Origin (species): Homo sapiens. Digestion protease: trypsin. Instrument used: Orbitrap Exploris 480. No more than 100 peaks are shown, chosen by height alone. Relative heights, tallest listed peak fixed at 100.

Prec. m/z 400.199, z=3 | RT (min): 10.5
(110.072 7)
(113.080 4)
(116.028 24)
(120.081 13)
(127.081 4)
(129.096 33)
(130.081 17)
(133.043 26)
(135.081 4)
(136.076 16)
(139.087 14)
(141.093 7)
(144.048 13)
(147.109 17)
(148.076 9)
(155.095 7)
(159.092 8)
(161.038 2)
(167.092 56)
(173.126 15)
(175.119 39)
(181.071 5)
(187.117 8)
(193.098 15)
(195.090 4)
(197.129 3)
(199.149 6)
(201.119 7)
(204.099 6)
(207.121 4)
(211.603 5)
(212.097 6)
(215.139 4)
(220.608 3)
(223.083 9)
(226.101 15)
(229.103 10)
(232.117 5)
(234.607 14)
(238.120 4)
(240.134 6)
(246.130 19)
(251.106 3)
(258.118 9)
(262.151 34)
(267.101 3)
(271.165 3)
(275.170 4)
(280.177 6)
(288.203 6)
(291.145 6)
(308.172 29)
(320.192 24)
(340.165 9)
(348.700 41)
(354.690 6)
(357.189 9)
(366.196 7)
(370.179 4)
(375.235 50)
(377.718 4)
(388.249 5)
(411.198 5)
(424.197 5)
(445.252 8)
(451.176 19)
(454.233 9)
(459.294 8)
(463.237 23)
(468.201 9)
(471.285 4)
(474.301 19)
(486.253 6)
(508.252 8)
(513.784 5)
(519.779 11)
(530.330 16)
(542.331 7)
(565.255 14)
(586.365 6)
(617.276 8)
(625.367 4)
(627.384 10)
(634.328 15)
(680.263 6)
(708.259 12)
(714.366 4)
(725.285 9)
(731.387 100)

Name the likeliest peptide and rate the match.
C(cam)LH(cam)PC(cam)VISR [90%]

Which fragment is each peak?
731.387 = y6+; 375.235 = y3+; 175.119 = y1+; 262.151 = y2+; 133.043 = a1+; 463.237 = y7++; 246.130 = a2+; 474.301 = y4+; 634.328 = y5+; 565.255 = b4+; 234.607 = b3++; 519.779 = y8++; 468.201 = b3+; 357.189 = y6-H2O++; 454.233 = y7-H2O++; 725.285 = b5+; 110.072 = imm(H); 366.196 = y6++; 714.366 = y6-NH3+

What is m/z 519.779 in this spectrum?
mz=519.779; ion=y8++; description=the last 8 residues (LHPCVISR), charge 2+